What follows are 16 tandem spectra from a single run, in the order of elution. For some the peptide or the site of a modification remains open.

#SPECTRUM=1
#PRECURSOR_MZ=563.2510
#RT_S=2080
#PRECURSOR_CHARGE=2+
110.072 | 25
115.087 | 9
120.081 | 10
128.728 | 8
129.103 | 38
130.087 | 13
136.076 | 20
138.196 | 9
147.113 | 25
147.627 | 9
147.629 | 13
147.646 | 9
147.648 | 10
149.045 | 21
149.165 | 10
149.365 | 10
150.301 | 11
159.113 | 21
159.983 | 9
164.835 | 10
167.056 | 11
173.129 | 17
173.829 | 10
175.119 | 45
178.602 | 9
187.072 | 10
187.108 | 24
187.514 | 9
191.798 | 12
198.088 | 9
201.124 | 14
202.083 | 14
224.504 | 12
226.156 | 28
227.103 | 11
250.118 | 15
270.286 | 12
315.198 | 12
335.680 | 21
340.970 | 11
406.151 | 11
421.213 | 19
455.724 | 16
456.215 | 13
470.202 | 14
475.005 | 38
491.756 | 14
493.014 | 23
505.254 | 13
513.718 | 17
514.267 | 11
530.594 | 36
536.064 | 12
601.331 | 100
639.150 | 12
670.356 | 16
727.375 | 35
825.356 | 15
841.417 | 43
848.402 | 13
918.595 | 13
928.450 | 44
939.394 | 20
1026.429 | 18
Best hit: VSNGS[+79.9663]PSLER (0.90)
Precursor error: +1.0 ppm; Intensity explained: 40%; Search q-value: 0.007; Protein match: Cyclin-dependent kinase inhibitor 1B (Cdkn1b, P46414); Observed mass: 1124.487 Da
Fragment assignments: 159.113 is a_2 | 175.119 is y_1 | 187.108 is b_2 | 335.680 is y_6-H3PO4²⁺ | 421.213 is y_8-H3PO4²⁺ | 470.202 is y_8²⁺ | 513.718 is y_9²⁺ | 514.267 is prec-H3PO4²⁺ | 601.331 is y_5 | 670.356 is y_6-H3PO4 | 727.375 is y_7-H3PO4 | 825.356 is y_7 | 841.417 is y_8-H3PO4 | 928.450 is y_9-H3PO4 | 939.394 is y_8 | 1026.429 is y_9

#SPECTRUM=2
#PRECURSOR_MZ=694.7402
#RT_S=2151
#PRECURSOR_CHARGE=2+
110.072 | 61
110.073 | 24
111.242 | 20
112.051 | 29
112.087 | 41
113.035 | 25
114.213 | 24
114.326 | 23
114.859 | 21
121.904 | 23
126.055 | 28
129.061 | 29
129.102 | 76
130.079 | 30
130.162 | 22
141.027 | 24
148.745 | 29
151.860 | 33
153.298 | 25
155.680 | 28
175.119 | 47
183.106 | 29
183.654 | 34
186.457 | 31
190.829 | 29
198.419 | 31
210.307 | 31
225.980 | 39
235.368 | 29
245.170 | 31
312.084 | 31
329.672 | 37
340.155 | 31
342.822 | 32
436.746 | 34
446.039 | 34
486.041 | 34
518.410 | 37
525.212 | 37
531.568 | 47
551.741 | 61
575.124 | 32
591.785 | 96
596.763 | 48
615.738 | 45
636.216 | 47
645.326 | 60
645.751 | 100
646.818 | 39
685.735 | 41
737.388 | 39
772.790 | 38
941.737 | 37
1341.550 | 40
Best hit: unknown
Observed mass: 1387.466 Da

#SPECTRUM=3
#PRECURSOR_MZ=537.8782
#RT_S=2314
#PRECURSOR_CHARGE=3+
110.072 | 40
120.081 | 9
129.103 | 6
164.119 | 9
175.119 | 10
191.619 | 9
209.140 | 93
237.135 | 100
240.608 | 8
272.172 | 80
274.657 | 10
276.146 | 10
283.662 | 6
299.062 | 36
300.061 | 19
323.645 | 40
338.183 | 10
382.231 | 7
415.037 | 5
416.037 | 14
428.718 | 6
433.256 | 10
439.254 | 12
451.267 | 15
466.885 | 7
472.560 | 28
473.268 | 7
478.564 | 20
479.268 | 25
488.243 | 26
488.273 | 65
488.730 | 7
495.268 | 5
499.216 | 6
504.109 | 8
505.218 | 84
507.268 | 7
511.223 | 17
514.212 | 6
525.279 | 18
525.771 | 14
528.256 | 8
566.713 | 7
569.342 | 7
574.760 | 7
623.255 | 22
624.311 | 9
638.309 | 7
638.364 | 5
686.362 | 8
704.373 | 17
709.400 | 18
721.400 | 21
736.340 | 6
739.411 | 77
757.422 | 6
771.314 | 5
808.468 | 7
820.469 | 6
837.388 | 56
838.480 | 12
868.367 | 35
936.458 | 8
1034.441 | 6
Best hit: no reliable match
Observed mass: 1610.613 Da

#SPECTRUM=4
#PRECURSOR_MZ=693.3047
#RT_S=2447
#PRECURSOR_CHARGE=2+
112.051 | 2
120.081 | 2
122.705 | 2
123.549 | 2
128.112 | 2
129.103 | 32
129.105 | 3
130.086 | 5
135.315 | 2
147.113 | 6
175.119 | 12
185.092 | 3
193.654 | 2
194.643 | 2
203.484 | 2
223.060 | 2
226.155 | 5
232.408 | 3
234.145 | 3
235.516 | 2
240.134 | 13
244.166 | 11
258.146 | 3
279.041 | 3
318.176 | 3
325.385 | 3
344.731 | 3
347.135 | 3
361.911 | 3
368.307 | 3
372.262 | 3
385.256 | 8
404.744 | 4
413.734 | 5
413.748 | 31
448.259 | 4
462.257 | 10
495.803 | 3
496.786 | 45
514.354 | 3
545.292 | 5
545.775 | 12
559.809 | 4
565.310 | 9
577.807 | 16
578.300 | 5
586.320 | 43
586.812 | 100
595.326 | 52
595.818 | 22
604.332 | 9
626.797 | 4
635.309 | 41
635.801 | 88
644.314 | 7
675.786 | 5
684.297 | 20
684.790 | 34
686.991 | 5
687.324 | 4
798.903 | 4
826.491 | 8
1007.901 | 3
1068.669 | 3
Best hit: unassigned
Observed mass: 1384.595 Da

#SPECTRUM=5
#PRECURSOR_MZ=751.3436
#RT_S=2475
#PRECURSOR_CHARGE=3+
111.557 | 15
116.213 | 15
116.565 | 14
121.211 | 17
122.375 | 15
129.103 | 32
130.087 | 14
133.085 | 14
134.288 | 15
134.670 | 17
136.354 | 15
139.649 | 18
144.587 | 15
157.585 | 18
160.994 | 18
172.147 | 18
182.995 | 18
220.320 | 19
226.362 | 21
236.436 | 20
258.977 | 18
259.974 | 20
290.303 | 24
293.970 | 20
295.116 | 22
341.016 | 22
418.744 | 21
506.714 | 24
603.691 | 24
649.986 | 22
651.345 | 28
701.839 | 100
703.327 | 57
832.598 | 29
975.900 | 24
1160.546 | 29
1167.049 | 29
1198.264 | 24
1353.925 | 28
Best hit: unassigned
Observed mass: 2251.009 Da

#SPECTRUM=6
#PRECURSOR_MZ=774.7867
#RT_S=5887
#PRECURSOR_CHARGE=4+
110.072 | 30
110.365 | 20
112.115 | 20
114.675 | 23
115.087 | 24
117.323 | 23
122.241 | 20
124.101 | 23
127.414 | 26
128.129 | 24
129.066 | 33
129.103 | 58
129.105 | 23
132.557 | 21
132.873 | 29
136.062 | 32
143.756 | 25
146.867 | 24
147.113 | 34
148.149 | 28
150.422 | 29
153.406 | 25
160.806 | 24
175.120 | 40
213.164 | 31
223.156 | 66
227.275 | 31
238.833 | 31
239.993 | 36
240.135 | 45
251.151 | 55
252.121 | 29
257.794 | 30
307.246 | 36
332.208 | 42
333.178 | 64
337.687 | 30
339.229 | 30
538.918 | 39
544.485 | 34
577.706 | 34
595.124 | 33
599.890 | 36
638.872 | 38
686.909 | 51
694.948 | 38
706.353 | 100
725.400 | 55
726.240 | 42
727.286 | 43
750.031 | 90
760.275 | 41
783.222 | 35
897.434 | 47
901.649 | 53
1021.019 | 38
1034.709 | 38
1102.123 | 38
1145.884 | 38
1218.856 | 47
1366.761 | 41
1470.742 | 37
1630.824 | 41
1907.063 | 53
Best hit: no confident match
Observed mass: 3095.118 Da

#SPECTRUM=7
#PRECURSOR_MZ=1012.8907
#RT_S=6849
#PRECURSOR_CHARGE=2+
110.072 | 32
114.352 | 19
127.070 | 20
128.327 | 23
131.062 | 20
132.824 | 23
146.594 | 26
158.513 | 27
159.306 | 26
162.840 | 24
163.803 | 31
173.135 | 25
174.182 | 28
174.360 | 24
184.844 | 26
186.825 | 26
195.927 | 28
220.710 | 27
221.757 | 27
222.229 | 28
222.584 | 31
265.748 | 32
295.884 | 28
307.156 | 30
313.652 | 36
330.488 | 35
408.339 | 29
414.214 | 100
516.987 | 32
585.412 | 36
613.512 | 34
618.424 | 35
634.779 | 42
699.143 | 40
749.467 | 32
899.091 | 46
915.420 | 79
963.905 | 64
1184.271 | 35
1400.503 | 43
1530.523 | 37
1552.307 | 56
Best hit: unknown
Observed mass: 2023.767 Da

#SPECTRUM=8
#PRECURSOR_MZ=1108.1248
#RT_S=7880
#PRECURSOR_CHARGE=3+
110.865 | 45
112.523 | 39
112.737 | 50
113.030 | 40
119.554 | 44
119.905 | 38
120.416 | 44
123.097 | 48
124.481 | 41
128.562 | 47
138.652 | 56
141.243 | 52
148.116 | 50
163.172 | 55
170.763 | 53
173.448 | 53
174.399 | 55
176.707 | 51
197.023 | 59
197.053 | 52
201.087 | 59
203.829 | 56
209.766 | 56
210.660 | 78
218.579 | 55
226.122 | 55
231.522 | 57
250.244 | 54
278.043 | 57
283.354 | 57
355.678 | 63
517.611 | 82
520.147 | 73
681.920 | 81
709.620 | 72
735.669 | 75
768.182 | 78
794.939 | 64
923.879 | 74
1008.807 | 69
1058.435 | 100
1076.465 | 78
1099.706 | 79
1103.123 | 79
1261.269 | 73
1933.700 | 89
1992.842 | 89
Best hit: unknown
Observed mass: 3321.353 Da

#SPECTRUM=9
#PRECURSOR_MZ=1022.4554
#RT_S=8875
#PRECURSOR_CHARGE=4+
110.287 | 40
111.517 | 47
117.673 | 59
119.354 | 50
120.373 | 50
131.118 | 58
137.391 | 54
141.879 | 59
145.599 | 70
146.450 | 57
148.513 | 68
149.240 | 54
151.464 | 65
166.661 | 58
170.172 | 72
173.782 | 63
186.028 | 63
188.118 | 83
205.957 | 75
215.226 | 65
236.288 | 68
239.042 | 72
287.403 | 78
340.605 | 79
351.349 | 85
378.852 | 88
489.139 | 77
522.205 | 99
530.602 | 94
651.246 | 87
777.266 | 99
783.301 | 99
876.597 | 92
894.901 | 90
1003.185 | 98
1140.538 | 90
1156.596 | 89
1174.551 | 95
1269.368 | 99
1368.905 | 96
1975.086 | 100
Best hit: no confident match
Observed mass: 4085.792 Da

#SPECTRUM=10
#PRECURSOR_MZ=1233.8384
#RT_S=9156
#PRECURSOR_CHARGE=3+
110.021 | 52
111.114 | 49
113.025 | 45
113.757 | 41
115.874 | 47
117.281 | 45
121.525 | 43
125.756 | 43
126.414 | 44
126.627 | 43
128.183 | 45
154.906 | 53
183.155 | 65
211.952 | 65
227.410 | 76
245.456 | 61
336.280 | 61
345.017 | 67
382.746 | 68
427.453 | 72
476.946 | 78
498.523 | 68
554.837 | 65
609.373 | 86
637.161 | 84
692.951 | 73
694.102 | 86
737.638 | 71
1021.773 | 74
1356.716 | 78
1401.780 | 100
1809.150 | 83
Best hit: unassigned
Observed mass: 3698.493 Da

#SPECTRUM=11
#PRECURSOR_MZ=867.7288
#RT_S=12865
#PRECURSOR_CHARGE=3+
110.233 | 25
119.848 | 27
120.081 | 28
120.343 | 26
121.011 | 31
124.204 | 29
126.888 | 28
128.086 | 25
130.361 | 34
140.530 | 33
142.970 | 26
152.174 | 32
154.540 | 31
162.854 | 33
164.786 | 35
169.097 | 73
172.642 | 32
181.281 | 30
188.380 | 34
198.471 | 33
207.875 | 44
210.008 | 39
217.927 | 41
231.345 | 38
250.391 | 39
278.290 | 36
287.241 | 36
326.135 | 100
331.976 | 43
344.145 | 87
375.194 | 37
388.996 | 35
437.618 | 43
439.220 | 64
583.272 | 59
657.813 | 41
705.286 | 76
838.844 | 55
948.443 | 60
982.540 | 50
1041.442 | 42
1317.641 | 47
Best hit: no peptide assigned
Observed mass: 2600.165 Da

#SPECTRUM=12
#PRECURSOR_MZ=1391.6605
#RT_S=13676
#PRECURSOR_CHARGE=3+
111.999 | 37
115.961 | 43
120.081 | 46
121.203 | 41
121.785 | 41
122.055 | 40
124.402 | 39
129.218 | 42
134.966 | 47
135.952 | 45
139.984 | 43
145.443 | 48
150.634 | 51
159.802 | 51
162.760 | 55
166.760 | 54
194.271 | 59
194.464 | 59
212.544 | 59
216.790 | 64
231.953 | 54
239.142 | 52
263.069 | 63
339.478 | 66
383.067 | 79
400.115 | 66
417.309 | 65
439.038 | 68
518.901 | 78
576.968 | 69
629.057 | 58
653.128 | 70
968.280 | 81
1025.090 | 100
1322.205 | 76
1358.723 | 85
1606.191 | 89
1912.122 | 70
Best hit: unidentified
Observed mass: 4171.960 Da

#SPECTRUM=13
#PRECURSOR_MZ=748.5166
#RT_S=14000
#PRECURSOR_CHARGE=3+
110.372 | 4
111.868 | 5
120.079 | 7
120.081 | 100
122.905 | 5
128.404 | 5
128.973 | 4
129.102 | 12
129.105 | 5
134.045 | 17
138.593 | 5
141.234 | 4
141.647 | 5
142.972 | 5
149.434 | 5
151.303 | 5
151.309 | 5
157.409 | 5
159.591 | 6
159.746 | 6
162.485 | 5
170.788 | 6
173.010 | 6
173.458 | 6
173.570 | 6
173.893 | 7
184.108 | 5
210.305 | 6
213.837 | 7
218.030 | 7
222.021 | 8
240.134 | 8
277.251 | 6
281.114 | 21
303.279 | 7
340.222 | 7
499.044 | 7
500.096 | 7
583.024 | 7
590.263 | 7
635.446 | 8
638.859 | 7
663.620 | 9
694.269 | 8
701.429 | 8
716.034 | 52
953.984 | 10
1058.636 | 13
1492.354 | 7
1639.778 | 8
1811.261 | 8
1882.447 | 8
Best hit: unknown
Observed mass: 2242.528 Da

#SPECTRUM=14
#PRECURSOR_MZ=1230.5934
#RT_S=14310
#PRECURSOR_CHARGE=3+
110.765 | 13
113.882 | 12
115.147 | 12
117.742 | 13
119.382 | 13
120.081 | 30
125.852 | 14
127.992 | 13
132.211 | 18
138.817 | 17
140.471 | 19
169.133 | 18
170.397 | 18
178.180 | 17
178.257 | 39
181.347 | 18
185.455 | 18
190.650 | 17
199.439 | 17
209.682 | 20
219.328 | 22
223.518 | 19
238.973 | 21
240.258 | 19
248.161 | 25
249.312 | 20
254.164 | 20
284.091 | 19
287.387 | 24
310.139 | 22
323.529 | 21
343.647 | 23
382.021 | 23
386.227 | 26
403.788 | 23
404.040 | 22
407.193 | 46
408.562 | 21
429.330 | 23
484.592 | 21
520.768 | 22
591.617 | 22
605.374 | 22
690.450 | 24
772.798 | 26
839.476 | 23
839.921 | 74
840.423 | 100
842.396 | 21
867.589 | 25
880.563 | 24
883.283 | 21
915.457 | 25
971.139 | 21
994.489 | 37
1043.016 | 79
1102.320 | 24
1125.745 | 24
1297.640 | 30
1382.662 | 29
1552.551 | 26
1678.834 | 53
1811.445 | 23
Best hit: TS[+79.9663]PSVASLSENELPLPPPDPPGYVC[+57.0215]SLTEDLVTK (0.25); TSPS[+79.9663]VASLSENELPLPPPDPPGYVC[+57.0215]SLTEDLVTK (0.10); TSPSVAS[+79.9663]LSENELPLPPPDPPGYVC[+57.0215]SLTEDLVTK (0.10); TSPSVASLS[+79.9663]ENELPLPPPDPPGYVC[+57.0215]SLTEDLVTK (0.05)
These differ only in where the modification sits.
Observed mass: 3688.758 Da
Fragment assignments under the best match: 248.161 is y_2 | 839.921 is y_15²⁺ | 840.423 is y_15²⁺ isotope | 994.489 is y_18²⁺ | 1043.016 is y_19²⁺ | 1678.834 is y_15

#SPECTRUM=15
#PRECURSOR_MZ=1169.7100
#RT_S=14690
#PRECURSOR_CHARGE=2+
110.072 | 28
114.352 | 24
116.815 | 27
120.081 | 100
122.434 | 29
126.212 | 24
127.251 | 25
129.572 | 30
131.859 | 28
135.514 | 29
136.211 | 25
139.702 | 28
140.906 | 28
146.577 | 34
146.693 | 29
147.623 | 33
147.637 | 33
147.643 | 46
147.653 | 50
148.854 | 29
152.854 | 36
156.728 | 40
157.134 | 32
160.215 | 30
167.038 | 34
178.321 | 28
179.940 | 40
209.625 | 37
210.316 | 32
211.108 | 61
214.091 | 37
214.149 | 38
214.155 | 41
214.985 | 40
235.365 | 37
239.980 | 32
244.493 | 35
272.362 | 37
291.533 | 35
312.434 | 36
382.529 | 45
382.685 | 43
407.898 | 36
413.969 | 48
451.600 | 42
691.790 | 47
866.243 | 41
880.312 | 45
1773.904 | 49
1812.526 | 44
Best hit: none found
Observed mass: 2337.405 Da

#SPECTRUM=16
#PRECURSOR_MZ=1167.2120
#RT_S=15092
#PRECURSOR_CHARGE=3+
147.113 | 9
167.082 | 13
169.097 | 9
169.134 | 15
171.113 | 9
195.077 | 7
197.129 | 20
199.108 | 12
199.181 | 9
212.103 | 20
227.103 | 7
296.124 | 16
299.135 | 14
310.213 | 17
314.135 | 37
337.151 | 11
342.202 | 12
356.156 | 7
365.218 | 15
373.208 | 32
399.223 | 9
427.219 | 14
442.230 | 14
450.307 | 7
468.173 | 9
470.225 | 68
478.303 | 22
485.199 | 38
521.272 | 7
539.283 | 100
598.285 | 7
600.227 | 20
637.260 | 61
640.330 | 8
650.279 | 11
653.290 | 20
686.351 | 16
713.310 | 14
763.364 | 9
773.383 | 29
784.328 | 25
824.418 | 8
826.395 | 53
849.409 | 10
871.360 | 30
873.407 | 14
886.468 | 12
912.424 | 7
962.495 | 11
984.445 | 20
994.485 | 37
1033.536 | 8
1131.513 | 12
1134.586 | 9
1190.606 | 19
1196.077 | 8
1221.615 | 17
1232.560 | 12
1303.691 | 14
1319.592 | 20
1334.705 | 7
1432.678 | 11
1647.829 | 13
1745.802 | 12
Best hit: no reliable match
Observed mass: 3498.614 Da

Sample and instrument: Derived from Mus musculus. The study asks how loss of the nuclear-envelope phosphatase CTDNEP1 drives MYC-amplified medulloblastoma. Label-free phosphoproteomics compared primary cerebellar neural progenitor cells from Ctdnep1 conditional knockout mice with control mice to find candidate CTDNEP1 substrates. Recorded for this sample: material: cerebellar neural progenitor cells (primary culture); extract: phosphopeptides. Protease used: trypsin. Acquisition instrument: LTQ Orbitrap Elite.